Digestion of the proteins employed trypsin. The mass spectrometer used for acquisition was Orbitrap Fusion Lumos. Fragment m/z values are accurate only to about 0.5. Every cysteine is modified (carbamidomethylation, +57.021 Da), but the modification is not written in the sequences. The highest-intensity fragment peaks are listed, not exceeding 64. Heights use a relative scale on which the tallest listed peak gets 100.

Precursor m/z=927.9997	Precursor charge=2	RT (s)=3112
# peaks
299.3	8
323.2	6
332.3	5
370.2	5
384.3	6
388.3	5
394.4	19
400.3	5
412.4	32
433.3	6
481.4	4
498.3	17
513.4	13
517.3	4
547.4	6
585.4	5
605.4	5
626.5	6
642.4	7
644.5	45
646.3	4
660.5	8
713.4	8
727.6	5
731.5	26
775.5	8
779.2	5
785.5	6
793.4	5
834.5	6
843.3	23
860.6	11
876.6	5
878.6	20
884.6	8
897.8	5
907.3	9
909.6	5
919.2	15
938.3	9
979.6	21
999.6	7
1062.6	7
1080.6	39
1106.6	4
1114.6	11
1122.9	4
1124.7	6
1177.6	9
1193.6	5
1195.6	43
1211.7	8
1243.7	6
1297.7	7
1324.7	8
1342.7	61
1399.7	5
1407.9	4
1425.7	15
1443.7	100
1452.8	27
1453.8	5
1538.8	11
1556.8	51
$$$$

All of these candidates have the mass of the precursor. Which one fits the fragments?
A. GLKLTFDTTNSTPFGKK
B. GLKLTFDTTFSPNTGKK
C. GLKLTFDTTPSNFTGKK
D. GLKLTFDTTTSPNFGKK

Option B.

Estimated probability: 0.99
Peak assignments: b3 (299.3), y3 (332.3), a4 (384.3), b4-H2O (394.4), b4 (412.4), y4 (433.3), b5 (513.4), y5 (547.4), y6-H2O (626.5), b6-H2O (642.4), y6 (644.5), b6 (660.5), y7-H2O or y13-H2O^2 (713.4), y7 (731.5), b7 (775.5), y15^2 (843.3), y8-H2O (860.6), b8 (876.6), y8 (878.6), precursor-H2O^2 (919.2), y9 (979.6), y10-H2O (1062.6), y10 (1080.6), b10-H2O (1106.6), b10 (1124.7), y11-H2O (1177.6), b11-H2O (1193.6), y11 (1195.6), b11 (1211.7), y12-H2O (1324.7), y12 (1342.7), y13-H2O (1425.7), y13 (1443.7), y14-H2O (1538.8), y14 (1556.8)